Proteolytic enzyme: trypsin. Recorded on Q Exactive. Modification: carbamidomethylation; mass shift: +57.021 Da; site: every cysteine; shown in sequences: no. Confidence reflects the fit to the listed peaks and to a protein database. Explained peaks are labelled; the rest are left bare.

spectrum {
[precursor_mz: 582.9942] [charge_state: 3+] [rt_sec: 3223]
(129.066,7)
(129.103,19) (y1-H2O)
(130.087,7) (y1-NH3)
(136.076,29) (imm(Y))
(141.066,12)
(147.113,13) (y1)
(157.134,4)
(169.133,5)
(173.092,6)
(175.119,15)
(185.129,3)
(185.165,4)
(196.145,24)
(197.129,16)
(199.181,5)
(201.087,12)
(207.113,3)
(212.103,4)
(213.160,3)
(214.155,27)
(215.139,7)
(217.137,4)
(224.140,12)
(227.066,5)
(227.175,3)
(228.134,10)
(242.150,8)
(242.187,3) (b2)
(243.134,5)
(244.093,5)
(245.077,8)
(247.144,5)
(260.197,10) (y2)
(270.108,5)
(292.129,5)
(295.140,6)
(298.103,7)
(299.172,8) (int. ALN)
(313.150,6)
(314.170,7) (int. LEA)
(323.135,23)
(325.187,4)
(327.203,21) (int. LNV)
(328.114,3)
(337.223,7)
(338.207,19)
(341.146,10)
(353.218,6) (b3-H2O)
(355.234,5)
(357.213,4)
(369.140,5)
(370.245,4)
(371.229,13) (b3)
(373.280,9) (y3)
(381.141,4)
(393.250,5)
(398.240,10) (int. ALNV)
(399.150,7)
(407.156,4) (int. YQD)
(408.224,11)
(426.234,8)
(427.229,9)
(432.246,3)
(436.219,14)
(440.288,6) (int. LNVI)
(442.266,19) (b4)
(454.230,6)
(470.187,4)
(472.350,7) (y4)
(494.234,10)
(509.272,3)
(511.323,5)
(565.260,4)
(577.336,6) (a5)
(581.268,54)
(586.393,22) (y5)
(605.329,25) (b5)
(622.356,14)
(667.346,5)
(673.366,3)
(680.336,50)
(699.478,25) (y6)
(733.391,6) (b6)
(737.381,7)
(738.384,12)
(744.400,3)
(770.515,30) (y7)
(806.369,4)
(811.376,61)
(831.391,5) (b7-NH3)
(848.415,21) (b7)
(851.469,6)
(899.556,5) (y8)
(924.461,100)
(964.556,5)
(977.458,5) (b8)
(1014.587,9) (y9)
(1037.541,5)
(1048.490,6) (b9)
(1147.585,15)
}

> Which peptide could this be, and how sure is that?
KLEAYQDEALNVIIK (near certain, 99%)
Probably mixed in: QILMVSGFDR, 2+, precursor 583.31. Ions: 175.119 [y1] | 242.150 [b2] | 355.234 [b3] | 494.234 [y4] | 581.268 [y5] | 680.336 [y6] | 811.376 [y7] | 924.461 [y8] | 1037.541 [y9]